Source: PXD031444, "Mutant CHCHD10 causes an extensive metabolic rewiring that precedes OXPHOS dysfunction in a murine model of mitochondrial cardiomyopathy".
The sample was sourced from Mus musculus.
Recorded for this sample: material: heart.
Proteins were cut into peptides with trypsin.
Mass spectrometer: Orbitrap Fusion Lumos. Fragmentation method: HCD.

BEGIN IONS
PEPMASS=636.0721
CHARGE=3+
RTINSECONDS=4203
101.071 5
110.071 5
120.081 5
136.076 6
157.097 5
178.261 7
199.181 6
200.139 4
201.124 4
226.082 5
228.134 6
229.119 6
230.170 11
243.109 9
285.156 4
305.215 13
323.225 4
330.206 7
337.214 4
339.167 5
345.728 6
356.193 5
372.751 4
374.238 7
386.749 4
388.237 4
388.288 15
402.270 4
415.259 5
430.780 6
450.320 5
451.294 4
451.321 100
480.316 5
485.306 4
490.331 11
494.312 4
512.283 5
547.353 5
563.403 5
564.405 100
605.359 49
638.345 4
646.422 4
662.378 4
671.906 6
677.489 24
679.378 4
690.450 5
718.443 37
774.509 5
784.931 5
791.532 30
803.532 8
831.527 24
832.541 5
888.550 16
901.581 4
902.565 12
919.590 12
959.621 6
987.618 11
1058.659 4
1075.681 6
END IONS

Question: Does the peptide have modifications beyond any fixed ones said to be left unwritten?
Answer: Yes. Mods: a TMTpro tag on K2 and a TMTpro tag on K12.

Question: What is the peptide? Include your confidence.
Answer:
1) GK(+304.21)DLIGVQNLLK(+304.21), high

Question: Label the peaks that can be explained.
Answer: 451.321 is y1, 564.405 is y2, 605.359 is b3, 718.443 is b4, 791.532 is y4, 831.527 is b5, 677.489 is y3, 888.550 is b6, 305.215 is tag ion, 902.565 is y5-17, 919.590 is y5, 490.331 is b2, 987.618 is b7, 243.109 is QN internal, 803.532 is a5, 228.134 is VQ internal, 671.906 is b10^2+, 1075.681 is y7, 959.621 is a7, 229.119 is DL internal, 356.193 is QNL internal, 774.509 is y4-17, 690.450 is a4, 157.097 is GV internal, 101.071 is imm Q, 201.124 is DL-28 internal, 1058.659 is y7-17, 200.139 is VQ-28 internal, 285.156 is GVQ internal, 494.312 is b7^2+, 485.306 is b7-18^2+